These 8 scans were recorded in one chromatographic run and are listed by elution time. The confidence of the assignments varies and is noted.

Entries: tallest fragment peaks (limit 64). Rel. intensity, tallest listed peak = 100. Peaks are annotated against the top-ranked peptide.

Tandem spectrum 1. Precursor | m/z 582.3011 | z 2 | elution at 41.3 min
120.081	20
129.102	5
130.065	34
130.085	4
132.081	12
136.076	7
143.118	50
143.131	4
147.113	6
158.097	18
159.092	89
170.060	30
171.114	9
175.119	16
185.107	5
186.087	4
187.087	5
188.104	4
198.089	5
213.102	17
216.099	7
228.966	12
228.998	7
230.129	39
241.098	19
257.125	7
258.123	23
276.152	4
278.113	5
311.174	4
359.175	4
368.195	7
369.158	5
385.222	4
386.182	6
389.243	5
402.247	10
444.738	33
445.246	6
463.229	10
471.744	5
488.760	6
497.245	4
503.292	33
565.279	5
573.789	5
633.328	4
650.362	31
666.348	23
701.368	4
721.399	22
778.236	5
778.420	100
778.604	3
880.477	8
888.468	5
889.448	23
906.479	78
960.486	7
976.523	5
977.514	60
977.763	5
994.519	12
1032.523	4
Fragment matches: no ion series assigned
Candidates, best first: none found

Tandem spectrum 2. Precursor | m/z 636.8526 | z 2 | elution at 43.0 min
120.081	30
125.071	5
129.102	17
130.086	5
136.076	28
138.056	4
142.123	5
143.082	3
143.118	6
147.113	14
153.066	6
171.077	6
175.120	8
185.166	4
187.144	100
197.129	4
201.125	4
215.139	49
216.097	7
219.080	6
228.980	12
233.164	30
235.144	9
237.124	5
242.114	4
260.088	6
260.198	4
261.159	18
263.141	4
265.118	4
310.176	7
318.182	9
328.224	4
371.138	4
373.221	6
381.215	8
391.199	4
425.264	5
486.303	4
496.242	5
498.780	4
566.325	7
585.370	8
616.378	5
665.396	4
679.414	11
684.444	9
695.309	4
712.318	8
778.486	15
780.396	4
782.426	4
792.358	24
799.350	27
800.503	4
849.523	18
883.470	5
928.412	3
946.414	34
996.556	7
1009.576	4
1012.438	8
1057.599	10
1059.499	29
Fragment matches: no ion series assigned
Candidates, best first: no confident match

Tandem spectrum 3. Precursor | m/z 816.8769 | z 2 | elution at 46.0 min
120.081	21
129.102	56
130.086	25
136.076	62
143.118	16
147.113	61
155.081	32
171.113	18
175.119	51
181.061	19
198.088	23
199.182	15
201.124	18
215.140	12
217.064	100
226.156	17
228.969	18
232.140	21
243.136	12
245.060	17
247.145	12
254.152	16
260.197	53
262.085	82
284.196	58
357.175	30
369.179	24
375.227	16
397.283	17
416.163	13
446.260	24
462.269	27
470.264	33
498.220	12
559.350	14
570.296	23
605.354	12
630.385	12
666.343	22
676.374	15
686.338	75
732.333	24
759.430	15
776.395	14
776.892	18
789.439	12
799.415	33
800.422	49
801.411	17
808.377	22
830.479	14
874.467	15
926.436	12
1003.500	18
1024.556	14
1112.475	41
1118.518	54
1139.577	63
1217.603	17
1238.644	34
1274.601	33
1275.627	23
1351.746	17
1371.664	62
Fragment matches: no ion series assigned
Candidates, best first: not identified

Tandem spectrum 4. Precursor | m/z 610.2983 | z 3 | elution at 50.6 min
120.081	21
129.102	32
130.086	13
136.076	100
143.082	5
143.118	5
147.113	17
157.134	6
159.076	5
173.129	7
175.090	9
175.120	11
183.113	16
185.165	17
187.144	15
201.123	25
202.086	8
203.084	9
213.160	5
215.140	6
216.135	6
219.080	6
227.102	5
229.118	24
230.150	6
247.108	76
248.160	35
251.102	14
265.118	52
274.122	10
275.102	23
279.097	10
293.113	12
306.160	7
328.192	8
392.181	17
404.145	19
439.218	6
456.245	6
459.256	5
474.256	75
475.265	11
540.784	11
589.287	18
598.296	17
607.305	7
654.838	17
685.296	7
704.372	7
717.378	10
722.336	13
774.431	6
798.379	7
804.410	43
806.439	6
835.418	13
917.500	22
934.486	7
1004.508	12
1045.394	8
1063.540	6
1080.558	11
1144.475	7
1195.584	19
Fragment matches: no ion series assigned
Candidates, best first: no peptide assigned

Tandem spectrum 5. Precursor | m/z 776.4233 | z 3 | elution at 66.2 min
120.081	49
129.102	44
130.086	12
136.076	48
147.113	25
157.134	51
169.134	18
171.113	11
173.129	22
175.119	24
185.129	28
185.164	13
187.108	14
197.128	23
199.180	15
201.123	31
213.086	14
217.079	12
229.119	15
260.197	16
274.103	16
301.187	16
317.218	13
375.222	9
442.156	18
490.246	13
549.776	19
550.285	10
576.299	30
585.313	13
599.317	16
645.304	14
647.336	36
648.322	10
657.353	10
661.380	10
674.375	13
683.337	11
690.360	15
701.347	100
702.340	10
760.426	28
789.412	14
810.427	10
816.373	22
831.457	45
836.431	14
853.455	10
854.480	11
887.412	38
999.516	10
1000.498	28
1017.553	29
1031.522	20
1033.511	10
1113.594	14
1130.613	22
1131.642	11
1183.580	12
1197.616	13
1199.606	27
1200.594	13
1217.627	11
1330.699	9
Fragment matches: 147.113 y1 | 260.197 y2 | 317.218 y3 | 576.299 y6 | 647.336 y7 | 760.426 y8 | 831.457 y9 | 1017.553 y11 | 197.128 b2 | 999.516 b9 | 129.102 y1-H2O | 130.086 y1-NH3 | 169.134 a2 | 136.076 immonium Y
Candidates, best first:
1) VPDPVKAEYPVISVALAGSDGLK picked at isotope +2 (0.90)

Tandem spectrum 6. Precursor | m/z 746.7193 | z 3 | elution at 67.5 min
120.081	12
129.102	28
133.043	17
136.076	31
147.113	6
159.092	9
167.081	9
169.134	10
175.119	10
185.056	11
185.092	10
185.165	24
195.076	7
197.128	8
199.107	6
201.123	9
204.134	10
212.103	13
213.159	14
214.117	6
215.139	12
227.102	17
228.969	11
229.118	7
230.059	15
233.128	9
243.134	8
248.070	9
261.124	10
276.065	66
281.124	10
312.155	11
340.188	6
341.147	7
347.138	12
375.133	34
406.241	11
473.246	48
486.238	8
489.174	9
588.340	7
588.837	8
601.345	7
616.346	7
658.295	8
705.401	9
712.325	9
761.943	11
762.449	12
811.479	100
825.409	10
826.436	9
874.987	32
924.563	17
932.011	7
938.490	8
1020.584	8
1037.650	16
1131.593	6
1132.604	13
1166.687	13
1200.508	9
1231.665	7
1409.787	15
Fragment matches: 175.119 y1 | 473.246 y5 | 601.345 y6 | 811.479 y8 | 406.241 y8^2+ | 924.563 y9 | 1037.650 y10 | 1166.687 y11 | 1409.787 y13 | 705.401 y13^2+ | 761.943 y14^2+ | 874.987 y16^2+ | 932.011 y17^2+ | 276.065 b2 | 375.133 b3 | 489.174 b4 | 1200.508 b10 | 133.043 a1 | 248.070 a2 | 347.138 a3 | 199.107 int(PE-CO) | 212.103 int(NP) | 214.117 int(VN) | 215.139 int(EL-CO) | 227.102 int(PE) | 243.134 int(EL) | 340.188 int(PEL) | 341.147 int(NPE) | 486.238 int(ELGW) | 712.325 int(PELGWE) | 159.092 immonium W | 762.449 y14^2+ isotope
Candidates, best first:
1) C[Carbamidomethyl]DVNPELGWELLPIKPGSGR picked at isotope +1 (0.99)

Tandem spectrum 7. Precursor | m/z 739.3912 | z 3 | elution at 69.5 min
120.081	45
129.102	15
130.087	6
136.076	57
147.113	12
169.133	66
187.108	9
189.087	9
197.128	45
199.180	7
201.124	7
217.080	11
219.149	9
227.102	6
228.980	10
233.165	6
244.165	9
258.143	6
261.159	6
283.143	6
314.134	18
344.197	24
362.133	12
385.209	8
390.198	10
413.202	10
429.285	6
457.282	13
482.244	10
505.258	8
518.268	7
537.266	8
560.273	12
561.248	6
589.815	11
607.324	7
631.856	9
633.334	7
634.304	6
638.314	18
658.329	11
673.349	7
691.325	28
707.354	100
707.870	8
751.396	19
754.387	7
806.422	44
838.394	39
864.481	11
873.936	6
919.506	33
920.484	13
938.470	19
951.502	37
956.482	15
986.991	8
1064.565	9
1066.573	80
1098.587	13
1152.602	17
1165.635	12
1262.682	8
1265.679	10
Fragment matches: 147.113 y1 | 634.304 y5 | 691.325 y6 | 838.394 y7 | 1064.565 y9 | 607.324 b6 | 754.387 b7 | 956.482 b9 | 1152.602 b11 | 1265.679 b12 | 129.102 y1-H2O | 130.087 y1-NH3 | 258.143 y2-NH3 | 938.470 b9-H2O | 518.268 b10-H2O^2+ | 120.081 immonium F
Candidates, best first:
1) IGAN[Deamidated]HLFTTPVLIFGTEEQK (0.80)
2) other (0.20)

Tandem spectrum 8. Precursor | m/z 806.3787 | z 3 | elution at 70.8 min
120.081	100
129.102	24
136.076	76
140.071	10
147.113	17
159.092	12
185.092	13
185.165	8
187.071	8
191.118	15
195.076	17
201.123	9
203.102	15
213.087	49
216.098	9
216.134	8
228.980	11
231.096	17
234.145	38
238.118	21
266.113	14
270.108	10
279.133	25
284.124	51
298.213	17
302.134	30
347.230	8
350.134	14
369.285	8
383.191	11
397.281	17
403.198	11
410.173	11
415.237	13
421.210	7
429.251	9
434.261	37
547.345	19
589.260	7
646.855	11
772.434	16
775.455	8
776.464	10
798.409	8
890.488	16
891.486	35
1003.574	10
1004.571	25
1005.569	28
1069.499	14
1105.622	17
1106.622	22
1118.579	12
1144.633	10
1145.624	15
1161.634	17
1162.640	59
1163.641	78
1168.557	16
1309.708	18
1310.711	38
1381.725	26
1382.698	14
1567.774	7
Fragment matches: 147.113 y1 | 1069.499 y8 | 1168.557 y9 | 1567.774 y12 | 187.071 b2 | 350.134 b3 | 129.102 y1-H2O | 136.076 immonium Y | 159.092 immonium W
Candidates, best first:
1) ADYVTNWWNVVNW[Oxidation]DYAEKK (0.35)
2) other (0.65)

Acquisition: Conditions of this sample: organism: Metallosphaera javensis and Candidatus Micrarchaeota ARM-1; material: whole cells; treatment: co-culture with symbiont ARM-1. Peptides were produced with trypsin as the protease. The spectra come from Orbitrap Exploris 480, and fragmentation was by HCD.